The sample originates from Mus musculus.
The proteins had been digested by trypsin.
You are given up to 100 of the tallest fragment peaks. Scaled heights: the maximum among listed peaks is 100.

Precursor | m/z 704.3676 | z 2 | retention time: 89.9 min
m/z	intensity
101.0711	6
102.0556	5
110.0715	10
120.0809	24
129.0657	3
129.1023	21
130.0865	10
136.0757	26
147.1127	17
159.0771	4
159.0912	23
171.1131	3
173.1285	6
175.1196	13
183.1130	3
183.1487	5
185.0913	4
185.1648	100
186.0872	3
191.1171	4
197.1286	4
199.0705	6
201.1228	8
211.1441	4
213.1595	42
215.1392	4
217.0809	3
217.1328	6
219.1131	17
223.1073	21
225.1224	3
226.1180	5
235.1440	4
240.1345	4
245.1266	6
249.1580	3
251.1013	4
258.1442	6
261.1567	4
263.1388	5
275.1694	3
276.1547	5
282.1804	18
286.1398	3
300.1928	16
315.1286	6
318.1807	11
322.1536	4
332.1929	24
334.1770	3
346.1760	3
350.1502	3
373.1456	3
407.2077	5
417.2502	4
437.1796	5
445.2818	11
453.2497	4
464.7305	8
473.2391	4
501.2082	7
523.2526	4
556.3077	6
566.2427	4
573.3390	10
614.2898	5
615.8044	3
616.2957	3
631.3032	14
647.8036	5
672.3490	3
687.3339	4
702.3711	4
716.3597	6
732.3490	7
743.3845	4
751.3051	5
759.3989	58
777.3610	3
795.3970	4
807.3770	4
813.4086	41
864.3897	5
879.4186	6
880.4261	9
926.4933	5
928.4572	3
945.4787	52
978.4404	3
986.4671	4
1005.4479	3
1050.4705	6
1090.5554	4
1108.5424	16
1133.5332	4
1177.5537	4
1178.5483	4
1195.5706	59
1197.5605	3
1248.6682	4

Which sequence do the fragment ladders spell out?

Converting the precursor at m/z 704.3676 (2+) to neutral mass gives 1406.721 Da.

y-ion series, C-terminus onward, starting at 19.018 (water plus a proton):
y1 147.1127: +128.0949 = K
y2 275.1694: +128.0567 = Q
y3 332.1929: +57.0235 = G
y4 445.2818: +113.0889 = L/I
y5 573.3390: +128.0572 = Q
y6 702.3711: +129.0321 = E
y7 759.3989: +57.0278 = G
y8 945.4787: +186.0798 = W
y9 1108.5424: +163.0637 = Y
y10 1195.5706: +87.0282 = S
Delta (MH+ - last y): 212.16 = a gap that fits L/I + V (order open)

From a start of one proton (1.007), the b ions read from the N-terminal end:
b2 213.1595: +212.1522 = a gap that fits L/I + V (order open)
b3 300.1928: +87.0333 = S

Result: {212.1522}SYWGEQLGQK, incomplete where a mass is shown. I and L are not distinguished.

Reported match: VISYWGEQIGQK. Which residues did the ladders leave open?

212.1522: VI, 212.152 by calculation
Its calculated mass is 1406.719 Da, and the precursor gives 1406.721.

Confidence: near certain, 99%
Matched peaks: 185.1648 -> a(2) | 1195.5706 -> y(10) | 759.3989 -> y(7) | 945.4787 -> y(8) | 213.1595 -> b(2) | 136.0757 -> imm(Y) | 332.1929 -> y(3) | 159.0912 -> imm(W) | 129.1023 -> y(1)-18 | 223.1073 -> int(SY-28) | 282.1804 -> b(3)-18 | 147.1127 -> y(1) | 300.1928 -> b(3) | 1108.5424 -> y(9) | 445.2818 -> y(4) | 130.0865 -> y(1)-17 | 573.3390 -> y(5) | 464.7305 -> y(8)-17^2+ | 201.1228 -> int(IS) | 501.2082 -> int(WGEQ) | 101.0711 -> imm(Q) | 258.1442 -> y(2)-17 | 173.1285 -> int(IS-28) | 315.1286 -> int(GEQ) | 556.3077 -> y(5)-17 | 437.1796 -> int(SYW) | 102.0556 -> imm(E) | 322.1536 -> int(YW-28) | 702.3711 -> y(6) | 473.2391 -> y(8)^2+ | 1178.5483 -> y(10)-17 | 1177.5537 -> y(10)-18 | 251.1013 -> int(SY) | 186.0872 -> int(GQ) | 275.1694 -> y(2) | 183.1130 -> int(IS-18) | 171.1131 -> int(IG) | 350.1502 -> int(YW) | 928.4572 -> y(8)-17